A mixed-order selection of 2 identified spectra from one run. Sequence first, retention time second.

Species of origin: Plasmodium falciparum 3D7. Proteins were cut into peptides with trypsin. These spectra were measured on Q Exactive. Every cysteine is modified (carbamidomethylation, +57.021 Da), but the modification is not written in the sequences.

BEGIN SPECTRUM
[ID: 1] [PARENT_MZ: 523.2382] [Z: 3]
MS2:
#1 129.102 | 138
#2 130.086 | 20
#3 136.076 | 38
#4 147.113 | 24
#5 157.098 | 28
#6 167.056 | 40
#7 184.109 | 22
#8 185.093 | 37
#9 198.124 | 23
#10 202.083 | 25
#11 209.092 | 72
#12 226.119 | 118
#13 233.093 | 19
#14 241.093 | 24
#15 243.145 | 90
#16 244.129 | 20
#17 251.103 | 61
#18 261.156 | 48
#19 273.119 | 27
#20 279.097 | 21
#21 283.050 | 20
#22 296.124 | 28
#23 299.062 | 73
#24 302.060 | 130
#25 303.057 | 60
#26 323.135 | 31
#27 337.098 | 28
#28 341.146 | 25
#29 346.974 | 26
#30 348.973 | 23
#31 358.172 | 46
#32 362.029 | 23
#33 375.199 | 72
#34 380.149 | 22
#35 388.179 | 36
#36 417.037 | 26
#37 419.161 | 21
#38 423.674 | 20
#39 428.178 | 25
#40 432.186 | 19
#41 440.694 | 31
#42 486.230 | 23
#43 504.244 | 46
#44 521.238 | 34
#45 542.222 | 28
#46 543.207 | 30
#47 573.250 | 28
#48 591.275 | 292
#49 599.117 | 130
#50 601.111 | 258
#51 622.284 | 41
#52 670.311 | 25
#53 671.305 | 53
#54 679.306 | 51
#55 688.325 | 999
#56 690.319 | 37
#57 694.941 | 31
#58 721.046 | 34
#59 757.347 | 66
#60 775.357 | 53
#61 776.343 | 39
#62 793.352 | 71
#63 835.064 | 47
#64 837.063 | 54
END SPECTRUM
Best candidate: NKN(deam)YTGNSPSENNK
Certainty: 90%
Alternatives: N(deam)KNYTGNSPSENNK (prob. 10%)
The fragments leave the site open.
Ions assigned for the leading candidate: y1-H2O at 129.102, y1-NH3 at 130.086, imm Y at 136.076, y1 at 147.113, internal-SP-CO at 157.098, internal-SP at 185.093, internal-NS at 202.083, b2-NH3 at 226.119, b2 at 243.145, y2-NH3 at 244.129, internal-N(deam)Y-CO at 251.103, y2 at 261.156, internal-TGN at 273.119, internal-N(deam)Y at 279.097, b3-NH3 at 341.146, b3 at 358.172, y3 at 375.199, internal-N(deam)YT at 380.149, y7^2+ at 388.179, internal-PSEN at 428.178, b8^2+ at 440.694, y4-H2O at 486.230, y4 at 504.244, b4 at 521.238, internal-PSENN at 542.222, y5 at 591.275, b5 at 622.284, y6-H2O at 670.311, y6-NH3 at 671.305, b6 at 679.306, y6 at 688.325, y7-H2O at 757.347, y7 at 775.357, b7 at 793.352
Recorded at 15.7 min

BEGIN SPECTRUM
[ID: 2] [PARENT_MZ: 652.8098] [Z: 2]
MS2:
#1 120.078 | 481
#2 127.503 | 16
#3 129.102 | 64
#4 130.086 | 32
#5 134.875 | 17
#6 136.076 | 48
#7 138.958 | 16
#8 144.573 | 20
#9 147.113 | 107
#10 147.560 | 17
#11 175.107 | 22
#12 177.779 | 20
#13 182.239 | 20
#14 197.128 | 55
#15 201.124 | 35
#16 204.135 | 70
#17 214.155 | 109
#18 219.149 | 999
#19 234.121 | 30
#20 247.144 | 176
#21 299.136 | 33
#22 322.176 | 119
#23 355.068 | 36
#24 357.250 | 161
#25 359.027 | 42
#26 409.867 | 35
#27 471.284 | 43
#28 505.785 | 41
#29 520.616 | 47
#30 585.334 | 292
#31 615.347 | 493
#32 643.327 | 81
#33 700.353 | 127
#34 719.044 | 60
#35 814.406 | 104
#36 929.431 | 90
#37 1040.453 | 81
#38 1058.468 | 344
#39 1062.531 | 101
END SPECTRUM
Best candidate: FVEDNN(deam)NNPLK
Certainty: 90%
Alternatives: FVEDN(deam)NNNPLK (prob. 5%)
The fragments leave the site open.
Ions assigned for the leading candidate: imm F at 120.078, y1-H2O at 129.102, y1-NH3 at 130.086, y1 at 147.113, a2 at 219.149, b2 at 247.144, y3 at 357.250, y4 at 471.284, y5 at 585.334, y6 at 700.353, y7 at 814.406, y8 at 929.431, y9-H2O at 1040.453, y9 at 1058.468
Recorded at 37.2 min